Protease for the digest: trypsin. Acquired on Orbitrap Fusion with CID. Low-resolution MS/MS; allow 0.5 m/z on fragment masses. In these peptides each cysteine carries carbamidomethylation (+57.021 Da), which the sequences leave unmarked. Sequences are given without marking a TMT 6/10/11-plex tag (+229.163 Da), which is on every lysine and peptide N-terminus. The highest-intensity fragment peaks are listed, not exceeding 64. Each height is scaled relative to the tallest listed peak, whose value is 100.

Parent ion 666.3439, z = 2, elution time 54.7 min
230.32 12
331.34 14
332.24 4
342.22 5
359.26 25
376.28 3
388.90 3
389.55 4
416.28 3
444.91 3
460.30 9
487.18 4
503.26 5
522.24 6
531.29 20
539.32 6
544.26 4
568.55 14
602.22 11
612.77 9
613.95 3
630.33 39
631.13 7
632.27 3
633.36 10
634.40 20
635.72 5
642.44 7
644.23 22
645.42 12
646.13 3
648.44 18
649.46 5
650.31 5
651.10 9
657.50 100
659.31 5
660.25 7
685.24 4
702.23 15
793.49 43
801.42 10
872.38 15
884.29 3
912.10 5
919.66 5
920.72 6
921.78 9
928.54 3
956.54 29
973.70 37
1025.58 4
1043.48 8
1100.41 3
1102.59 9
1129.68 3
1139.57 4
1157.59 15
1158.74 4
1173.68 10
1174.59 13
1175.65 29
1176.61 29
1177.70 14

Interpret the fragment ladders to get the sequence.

The precursor ion (m/z 666.3439, charge 2+) has a neutral mass of 1330.673 Da.

Here is the y series, read from the C-terminus and starting from water plus a proton (19.018):
y ion 376.28: +357.26 = tentatively K(+229.16)
y ion 539.32: +163.04 = Y
y ion 702.23: +162.91 = Y
y ion 801.42: +99.19 = V
y ion 872.38: +70.96 = A
y ion 973.70: +101.32 = T
Step from the last y ion to MH+: 357.98 = E with the terminal +229.16

b ladder, read from the N-terminal end, beginning with a proton (1.007):
b1 359.26: +358.25 = E with the terminal +229.16
b2 460.30: +101.04 = T
b3 531.29: +70.99 = A
b4 630.33: +99.04 = V
b5 793.49: +163.16 = Y
b6 956.54: +163.05 = Y
b7 1043.48: +86.94 = S
b8 1157.59: +114.11 = N
Gap between the last b ion and the whole peptide (MH+, less water): 156.08 = R

The match is the peptide ETAVYYSNR. Its calculated mass is 1330.672 Da.

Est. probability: 0.99
Labelled peaks: 376.28 y(3), 539.32 y(4), 702.23 y(5), 801.42 y(6), 872.38 y(7), 973.70 y(8), 487.18 y(8)++, 359.26 b(1), 460.30 b(2), 531.29 b(3), 630.33 b(4), 793.49 b(5), 956.54 b(6), 1043.48 b(7), 1157.59 b(8), 522.24 y(4)-NH3, 685.24 y(5)-NH3, 1025.58 b(7)-H2O, 1139.57 b(8)-H2O, 331.34 a(1), 503.26 a(3), 928.54 a(6), 1129.68 a(8), 657.50 precursor-H2O++, 631.13 b(4) isotope, 1158.74 b(8) isotope